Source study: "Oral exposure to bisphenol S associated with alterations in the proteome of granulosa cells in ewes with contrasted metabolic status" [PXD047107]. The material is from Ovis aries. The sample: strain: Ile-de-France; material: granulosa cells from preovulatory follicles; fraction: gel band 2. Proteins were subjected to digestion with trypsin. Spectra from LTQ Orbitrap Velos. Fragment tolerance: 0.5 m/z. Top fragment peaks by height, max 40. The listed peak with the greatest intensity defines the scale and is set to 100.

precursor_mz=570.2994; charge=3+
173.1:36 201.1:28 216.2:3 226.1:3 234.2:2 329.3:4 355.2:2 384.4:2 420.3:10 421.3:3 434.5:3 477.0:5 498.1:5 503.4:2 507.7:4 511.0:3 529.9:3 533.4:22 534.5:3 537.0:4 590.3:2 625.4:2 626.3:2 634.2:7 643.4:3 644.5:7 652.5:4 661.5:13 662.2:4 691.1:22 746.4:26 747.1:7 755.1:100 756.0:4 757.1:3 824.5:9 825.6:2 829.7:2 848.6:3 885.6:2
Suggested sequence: TVQNEANKYQLSVSK
Conf.: almost certain
Calculated monoisotopic mass: 1707.8792 Da; Explained intensity: 80%; Bonds covered: 8 of 14; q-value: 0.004; Measured neutral mass: 1707.876 Da
Fragment annotation: 755.1 = y13(2+) | 173.1 = a2 | 201.1 = b2 | 746.4 = y13-17(2+) or y13-18(2+) | 533.4 = y5 | 691.1 = y12(2+) | 661.5 = y6 | 420.3 = y4 | 824.5 = y7 | 644.5 = y6-17 | 477.0 = y8(2+) | 329.3 = b3 | 216.2 = y2-18 | 421.3 = y4+i | 534.5 = y5+i | 234.2 = y2 | 825.6 = y7+i | 885.6 = b8